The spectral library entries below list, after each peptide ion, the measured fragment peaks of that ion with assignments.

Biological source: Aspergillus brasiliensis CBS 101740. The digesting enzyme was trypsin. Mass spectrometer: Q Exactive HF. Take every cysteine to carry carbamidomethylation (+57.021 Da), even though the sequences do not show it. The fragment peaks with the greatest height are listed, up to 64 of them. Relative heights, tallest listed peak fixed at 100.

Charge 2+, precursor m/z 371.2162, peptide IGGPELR
<peaks>
#1 628.34	5.7 y6
#2 624.33	2.3
#3 611.32	2.8 y6-NH3
#4 514.30	97.9 y4
#5 497.27	6.5 y4-NH3
#6 496.28	3.1 y4-H2O
#7 417.25	14.4 y3
#8 399.23	4.8 y3-H2O
#9 362.20	12.0
#10 355.07	41.5
#11 352.17	12.4
#12 340.19	2.4 int PEL
#13 303.02	2.9
#14 302.59	6.7
#15 299.06	3.0
#16 297.65	20.2
#17 291.17	3.9
#18 288.20	42.6 y2
#19 285.01	60.6
#20 276.86	7.8
#21 276.64	2.7
#22 271.18	4.5 y2-NH3
#23 268.98	4.7
#24 262.65	3.0
#25 257.65	47.7 y4 2+
#26 254.87	4.3
#27 253.10	8.8
#28 228.13	21.0 b3
#29 228.07	2.3
#30 227.10	8.4 int PE
#31 211.11	27.3
#32 200.14	8.8 a3
#33 199.11	4.8 int PE-CO
#34 194.08	4.8
#35 183.11	42.5
#36 175.12	20.5 y1
#37 169.13	2.0
#38 169.10	2.5
#39 158.87	2.2
#40 155.12	2.3
#41 147.11	4.1
#42 147.06	15.2
#43 141.10	4.5
#44 129.10	4.3
#45 129.05	30.2
#46 111.04	8.7
#47 109.68	1.9
#48 101.06	4.6
#49 91.06	2.8
#50 91.06	47.3
#51 86.25	2.6
#52 86.10	100.0 imm. L/I
#53 84.08	3.6
#54 73.05	15.1
#55 71.09	3.5
#56 70.07	22.3 imm. P
</peaks>
Estimated confidence: confident, 98%

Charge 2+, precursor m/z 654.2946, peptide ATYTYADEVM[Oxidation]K
<peaks>
#1 1047.60	8.6
#2 972.43	23.4 y8
#3 908.44	9.7 y8-CH4SO
#4 871.39	27.5 y7
#5 843.50	12.3
#6 807.39	15.7 y7-CH4SO
#7 708.32	19.0 y6
#8 644.33	14.1 y6-CH4SO
#9 637.28	14.1 y5
#10 636.28	8.9
#11 596.81	15.2
#12 594.26	15.2
#13 486.29	19.4
#14 384.71	9.4
#15 318.15	13.3 b3-H2O
#16 302.60	33.2
#17 294.15	12.6 y2
#18 265.12	14.7 int TY
#19 247.11	10.9 int TY-H2O
#20 246.18	9.9
#21 237.12	26.6 int TY-CO
#22 214.19	10.0
#23 185.13	12.5
#24 175.12	11.1
#25 173.09	19.1 b2
#26 163.48	7.2
#27 157.13	72.2
#28 153.97	7.2
#29 147.11	24.2 y1
#30 145.10	12.1 a2
#31 136.08	100.0 imm. Y
#32 130.09	9.8 y1-NH3
#33 129.10	19.5 y1-H2O
#34 109.90	8.7
</peaks>
Estimated confidence: confident, 99%